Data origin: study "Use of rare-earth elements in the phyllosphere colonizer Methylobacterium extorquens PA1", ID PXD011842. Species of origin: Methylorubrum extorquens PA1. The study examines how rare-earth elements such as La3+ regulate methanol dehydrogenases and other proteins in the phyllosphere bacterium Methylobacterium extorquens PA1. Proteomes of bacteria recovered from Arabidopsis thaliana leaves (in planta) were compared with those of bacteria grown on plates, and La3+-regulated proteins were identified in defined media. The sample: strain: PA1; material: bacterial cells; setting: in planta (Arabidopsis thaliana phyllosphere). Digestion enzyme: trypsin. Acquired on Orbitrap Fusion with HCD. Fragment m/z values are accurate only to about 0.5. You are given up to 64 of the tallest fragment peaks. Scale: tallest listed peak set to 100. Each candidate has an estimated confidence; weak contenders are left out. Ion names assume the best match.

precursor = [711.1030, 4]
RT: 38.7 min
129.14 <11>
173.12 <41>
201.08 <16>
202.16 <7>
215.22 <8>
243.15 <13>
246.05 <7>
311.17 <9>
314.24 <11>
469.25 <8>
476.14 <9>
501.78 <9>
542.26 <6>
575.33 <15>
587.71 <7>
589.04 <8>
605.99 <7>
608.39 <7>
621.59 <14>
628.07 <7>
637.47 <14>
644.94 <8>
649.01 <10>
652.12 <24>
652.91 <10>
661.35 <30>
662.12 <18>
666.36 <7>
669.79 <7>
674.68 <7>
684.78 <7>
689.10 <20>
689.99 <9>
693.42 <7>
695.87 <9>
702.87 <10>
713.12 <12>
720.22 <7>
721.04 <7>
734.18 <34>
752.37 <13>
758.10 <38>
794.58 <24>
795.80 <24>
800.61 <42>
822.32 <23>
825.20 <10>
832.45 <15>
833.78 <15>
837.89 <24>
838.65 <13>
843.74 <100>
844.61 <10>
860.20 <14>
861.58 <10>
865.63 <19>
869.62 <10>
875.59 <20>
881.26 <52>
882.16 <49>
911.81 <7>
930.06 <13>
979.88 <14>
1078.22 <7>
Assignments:
173.12 → a(2)
201.08 → b(2)
246.05 → y(2)
314.24 → b(3)
476.14 → y(4)
575.33 → y(5)
669.79 → b(13)^2
734.18 → y(20)^3
752.37 → y(13)^2
758.10 → y(21)^3
800.61 → y(22)^3
843.74 → y(23)^3
865.63 → y(15)^2
881.26 → y(24)^3
930.06 → y(16)^2
979.88 → y(17)^2
Sequence: SLIEQAGGKVEPEHC[Carbamidomethyl]KGM[Oxidation]EGLVTEAR - 99%
PTMs: carbamidomethylation on C15 and oxidation on M18 | Elemental formula: C118H197N35O42S2 | Monoisotopic mass: 2840.3797 Da | Precursor error: +1.1 ppm | Backbone bonds with an ion: 12 of 25 | Neutral mass: 2840.383 Da | Residues the ladder does not order: S1-L2, G7-K9, P12-E13, H14-L21, T23-E24, A25-R26